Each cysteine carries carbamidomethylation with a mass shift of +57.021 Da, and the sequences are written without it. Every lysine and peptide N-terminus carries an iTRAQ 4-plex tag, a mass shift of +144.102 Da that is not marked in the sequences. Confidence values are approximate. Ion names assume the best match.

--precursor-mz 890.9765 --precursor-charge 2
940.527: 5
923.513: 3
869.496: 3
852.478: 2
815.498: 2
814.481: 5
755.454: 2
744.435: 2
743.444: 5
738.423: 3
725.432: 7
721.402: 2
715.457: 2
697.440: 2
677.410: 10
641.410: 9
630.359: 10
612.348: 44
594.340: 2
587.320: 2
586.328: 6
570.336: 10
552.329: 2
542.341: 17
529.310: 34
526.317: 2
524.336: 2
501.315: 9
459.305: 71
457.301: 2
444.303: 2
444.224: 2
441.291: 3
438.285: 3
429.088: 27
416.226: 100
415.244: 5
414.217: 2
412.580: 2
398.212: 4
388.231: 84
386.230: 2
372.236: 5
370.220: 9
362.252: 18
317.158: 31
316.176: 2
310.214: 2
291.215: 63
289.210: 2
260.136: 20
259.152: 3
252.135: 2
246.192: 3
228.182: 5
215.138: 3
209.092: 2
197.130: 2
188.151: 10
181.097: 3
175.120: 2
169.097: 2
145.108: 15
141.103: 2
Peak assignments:
y_1 +K	291.215
y_2 +A	362.252
y_3 +P	459.305
b_1 +D	260.136
b_2 +G	317.158
b_3 +V	416.226
b_4 +L	529.310
b_5 +T	630.359
b_6 +L	743.444
b_7 +A	814.481
y_3-H2O	441.291
y_4-H3PO4	542.341
y_5-H3PO4	641.410
y_6-H3PO4	755.454
y_7-H3PO4	869.496
y_8-H3PO4	940.527
b_3-H2O	398.212
b_5-H2O	612.348
b_6-H2O	725.432
a_3	388.231
a_4	501.315
int PA-CO	141.103
int PA	169.097
int LT-H2O	197.130
int LT	215.138
cleaved tag	145.108
Call: DGVLTLANNVT[Phospho]PAK (99%)
Mods: phosphorylation on T11; Calculated monoisotopic mass: 1779.9376 Da; Precursor error: +0.5 ppm; Bonds covered: 10 of 13; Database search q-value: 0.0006; Source protein: Microtubule-associated protein 4 (MAP4, P27816); Species: Homo sapiens; Observed mass: 1779.938 Da

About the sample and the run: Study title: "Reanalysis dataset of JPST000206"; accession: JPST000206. Sample organism: Homo sapiens. Conditions of this sample: strain: HCT116; material: cells; extract: IMAC phosphopeptide enrichment; itraq mix: metastatic clone (116, 117) and non-metastatic parent clone (114, 115). Protein digestion was performed with trypsin. Mass spectrometer: LTQ Orbitrap Velos.